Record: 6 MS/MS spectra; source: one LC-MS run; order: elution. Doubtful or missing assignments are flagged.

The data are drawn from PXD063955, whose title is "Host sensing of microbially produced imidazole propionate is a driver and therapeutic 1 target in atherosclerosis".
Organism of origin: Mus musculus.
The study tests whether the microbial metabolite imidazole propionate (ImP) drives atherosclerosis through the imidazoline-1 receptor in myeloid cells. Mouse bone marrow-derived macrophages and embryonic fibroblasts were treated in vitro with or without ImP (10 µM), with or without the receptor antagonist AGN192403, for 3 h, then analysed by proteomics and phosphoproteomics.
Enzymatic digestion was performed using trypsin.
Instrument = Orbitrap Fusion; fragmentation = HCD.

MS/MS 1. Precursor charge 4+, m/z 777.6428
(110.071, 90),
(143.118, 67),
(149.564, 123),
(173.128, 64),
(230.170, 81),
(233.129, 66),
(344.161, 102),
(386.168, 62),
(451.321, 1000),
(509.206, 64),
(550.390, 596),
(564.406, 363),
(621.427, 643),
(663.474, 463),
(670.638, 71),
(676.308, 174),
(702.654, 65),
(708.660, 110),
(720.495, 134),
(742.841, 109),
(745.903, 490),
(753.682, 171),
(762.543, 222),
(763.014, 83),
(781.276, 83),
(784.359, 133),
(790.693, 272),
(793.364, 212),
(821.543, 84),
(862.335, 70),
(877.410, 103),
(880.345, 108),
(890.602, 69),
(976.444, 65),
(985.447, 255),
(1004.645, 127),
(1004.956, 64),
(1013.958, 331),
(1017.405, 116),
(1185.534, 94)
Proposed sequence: [+304.2071]-DN[-17.0265]GDGTHTVHYTPATDGPYTVAVK[+304.2071]
Posterior probability: 30%
Could also be: anything else, 70%
Peak assignments: 110.071 -> Imm-H, 451.321 -> y1, 550.390 -> y2, 621.427 -> y3, 676.308 -> b17^3, 708.660 -> b18^3, 720.495 -> y4, 742.841 -> b11^2, 763.014 -> b19^3, 784.359 -> b12-H2O^2, 793.364 -> b12^2, 821.543 -> y5, 877.410 -> b14^2, 976.444 -> b16-H2O^2, 985.447 -> b16^2, 1004.956 -> b17-H2O^2, 1013.958 -> b17^2, 1185.534 -> b20-H2O^2

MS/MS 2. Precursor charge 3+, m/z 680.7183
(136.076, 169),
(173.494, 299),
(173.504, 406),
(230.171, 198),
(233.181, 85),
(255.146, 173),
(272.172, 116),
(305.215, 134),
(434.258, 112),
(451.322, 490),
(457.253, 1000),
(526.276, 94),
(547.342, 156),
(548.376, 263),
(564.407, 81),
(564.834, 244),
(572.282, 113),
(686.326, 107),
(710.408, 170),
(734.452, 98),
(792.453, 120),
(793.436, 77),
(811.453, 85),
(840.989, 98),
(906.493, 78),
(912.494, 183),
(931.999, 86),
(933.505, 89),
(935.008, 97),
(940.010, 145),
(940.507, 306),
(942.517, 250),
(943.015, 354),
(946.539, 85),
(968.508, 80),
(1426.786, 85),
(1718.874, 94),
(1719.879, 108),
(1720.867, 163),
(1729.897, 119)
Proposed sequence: [+304.2071]-FK[+304.2071]EDLLNN[+0.9840]GQPR
Posterior probability: 99%
Could also be: none
Elemental formula: C78[13C]14H148N20[15N]4O27; Matched intensity: 30%; Bond coverage: 5 of 11
Peak assignments: 255.146 -> y2-NH3, 272.172 -> y2, 305.215 -> tag ion, 457.253 -> y4, 564.834 -> b4^2, 572.282 -> y5, 686.326 -> y6, 792.453 -> b8^2, 912.494 -> y8

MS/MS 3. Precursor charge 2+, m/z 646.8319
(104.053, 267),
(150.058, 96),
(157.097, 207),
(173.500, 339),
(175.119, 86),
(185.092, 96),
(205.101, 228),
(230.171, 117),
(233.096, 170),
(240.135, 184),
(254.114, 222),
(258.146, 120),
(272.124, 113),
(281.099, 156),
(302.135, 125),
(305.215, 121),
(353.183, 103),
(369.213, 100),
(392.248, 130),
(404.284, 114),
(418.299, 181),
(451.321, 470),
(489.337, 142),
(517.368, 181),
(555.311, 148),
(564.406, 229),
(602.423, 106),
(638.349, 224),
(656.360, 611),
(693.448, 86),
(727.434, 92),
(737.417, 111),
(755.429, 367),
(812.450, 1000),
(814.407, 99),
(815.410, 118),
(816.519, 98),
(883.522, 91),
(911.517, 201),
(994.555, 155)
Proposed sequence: [+304.2071]-SYTVGVTMM
Posterior probability: 99%
Could also be: none
Elemental formula: C50[13C]7H94N10[15N]2O17S2; Matched intensity: 60%; Bond coverage: 8 of 8
Peak assignments: 104.053 -> Imm-M, 150.058 -> y1, 157.097 -> internal VG, 205.101 -> internal TM-CO, 233.096 -> internal TM, 240.135 -> internal TVG-H2O, 258.146 -> internal TVG, 281.099 -> y2, 305.215 -> tag ion, 392.248 -> b1, 555.311 -> b2, 638.349 -> b3-H2O, 656.360 -> b3, 727.434 -> a4, 737.417 -> b4-H2O, 755.429 -> b4, 812.450 -> b5, 883.522 -> a6, 911.517 -> b6, 994.555 -> b7-H2O

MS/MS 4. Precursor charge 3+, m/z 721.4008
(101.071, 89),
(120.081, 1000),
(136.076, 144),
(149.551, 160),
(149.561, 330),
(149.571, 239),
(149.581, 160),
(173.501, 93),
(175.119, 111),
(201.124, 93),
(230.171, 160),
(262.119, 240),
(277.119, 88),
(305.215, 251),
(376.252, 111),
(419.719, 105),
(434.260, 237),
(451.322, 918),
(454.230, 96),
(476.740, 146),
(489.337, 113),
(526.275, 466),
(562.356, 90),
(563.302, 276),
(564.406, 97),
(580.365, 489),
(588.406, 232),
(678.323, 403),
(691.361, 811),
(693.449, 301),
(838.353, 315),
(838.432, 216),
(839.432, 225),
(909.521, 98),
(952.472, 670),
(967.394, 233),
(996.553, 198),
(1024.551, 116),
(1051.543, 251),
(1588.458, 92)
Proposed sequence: [+304.2071]-EEQFNVLSSELEK[+304.2071] picked at isotope +2
Posterior probability: 90%
Could also be: none
Elemental formula: C83[13C]14H156N18[15N]4O32; Matched intensity: 62%; Bond coverage: 11 of 12
Peak assignments: 101.071 -> Imm-Q, 120.081 -> Imm-F, 201.124 -> internal LS, 262.119 -> internal FN, 305.215 -> tag ion, 434.260 -> b1, 451.322 -> y1, 562.356 -> y2-H2O, 563.302 -> b2, 580.365 -> y2, 691.361 -> b3, 693.449 -> y3, 838.432 -> b4, 839.432 -> b4 isotope, 909.521 -> y5, 952.472 -> b5, 996.553 -> y6, 1051.543 -> b6

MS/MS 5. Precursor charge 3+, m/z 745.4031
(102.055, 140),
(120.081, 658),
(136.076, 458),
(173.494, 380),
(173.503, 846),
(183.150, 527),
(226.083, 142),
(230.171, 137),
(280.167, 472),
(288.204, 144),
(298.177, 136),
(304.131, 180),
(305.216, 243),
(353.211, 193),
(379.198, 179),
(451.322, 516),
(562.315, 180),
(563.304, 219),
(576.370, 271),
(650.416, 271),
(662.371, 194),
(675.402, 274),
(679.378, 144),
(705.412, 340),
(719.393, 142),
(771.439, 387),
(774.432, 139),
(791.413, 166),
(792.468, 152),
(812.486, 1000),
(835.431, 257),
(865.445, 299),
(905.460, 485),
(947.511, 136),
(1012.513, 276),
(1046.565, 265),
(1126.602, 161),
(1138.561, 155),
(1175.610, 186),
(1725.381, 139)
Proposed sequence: [+304.2071]-LGTEC[+57.0215]FLAQMQAQK[+304.2071] picked at isotope +1
Posterior probability: 85%
Could also be: anything else, 15%
Elemental formula: C85[13C]14H163N21[15N]4O28S2; Matched intensity: 26%; Bond coverage: 6 of 13
Peak assignments: 102.055 -> Imm-E, 120.081 -> Imm-F, 305.216 -> tag ion, 451.322 -> y1, 576.370 -> b3, 650.416 -> y3, 705.412 -> b4, 865.445 -> b5, 1012.513 -> b6

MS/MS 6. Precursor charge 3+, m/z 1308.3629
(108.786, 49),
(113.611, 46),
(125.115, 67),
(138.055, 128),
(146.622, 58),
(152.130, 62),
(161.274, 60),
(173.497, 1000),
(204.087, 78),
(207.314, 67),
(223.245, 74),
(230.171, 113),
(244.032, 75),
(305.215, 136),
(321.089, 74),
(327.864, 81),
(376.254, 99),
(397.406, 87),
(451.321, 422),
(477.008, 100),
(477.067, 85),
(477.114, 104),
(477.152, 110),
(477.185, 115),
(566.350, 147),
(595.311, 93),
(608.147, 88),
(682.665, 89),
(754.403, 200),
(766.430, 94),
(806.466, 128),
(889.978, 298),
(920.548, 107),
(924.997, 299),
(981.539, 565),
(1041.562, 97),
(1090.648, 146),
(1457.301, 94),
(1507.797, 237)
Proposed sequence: [+304.2071]-SHC[+57.0215]IAEVEK[+304.2071]DAIPENLPPLTADFAEDK[+304.2071] picked at isotope +1
Posterior probability: 55%
Could also be: anything else, 45%
Peak assignments: 305.215 -> tag ion, 451.321 -> y1, 566.350 -> y2, 595.311 -> internal PPLTAD, 754.403 -> y11^2, 766.430 -> y4, 924.997 -> b11^2, 981.539 -> b12^2, 1507.797 -> y11